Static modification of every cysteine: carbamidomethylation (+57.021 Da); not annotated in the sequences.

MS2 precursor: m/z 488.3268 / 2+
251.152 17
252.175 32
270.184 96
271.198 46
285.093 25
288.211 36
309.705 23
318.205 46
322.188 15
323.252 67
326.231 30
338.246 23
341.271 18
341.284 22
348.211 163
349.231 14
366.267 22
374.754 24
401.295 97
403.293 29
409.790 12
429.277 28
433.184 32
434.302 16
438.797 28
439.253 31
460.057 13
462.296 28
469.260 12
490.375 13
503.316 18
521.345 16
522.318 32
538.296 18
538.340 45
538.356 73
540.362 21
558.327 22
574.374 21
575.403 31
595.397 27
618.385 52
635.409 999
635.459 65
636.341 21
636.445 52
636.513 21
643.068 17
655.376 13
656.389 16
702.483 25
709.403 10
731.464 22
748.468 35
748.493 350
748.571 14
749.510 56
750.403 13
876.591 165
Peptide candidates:
* VKLPHLIR (prob. 99%)
Modifications: none
Precursor error: +0.1 ppm
Explained intensity: 59%
Bonds covered: 6 of 7
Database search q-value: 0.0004
Precursor neutral mass: 974.639 Da
Fragment assignments: 288.211 -> y2 +IR, 401.295 -> y3 +L, 538.356 -> y4 +H, 635.409 -> y5 +P, 318.205 -> y5 2+, 748.493 -> y6 +L, 374.754 -> y6 2+, 876.591 -> y7 +K, 438.797 -> y7 2+, 618.385 -> y5-NH3, 731.464 -> y6-NH3, 323.252 -> b3-H2O, 251.152 -> internal-HL

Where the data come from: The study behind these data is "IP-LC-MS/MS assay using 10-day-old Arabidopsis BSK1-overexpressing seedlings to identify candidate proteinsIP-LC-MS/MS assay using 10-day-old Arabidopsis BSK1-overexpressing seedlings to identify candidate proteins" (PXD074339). The sample derives from Arabidopsis thaliana. Sample details: material: seedlings; time: 10 days; extract: anti-GFP immunoprecipitation. The enzyme used for digestion was trypsin. Run on timsTOF Pro, fragmented with CID.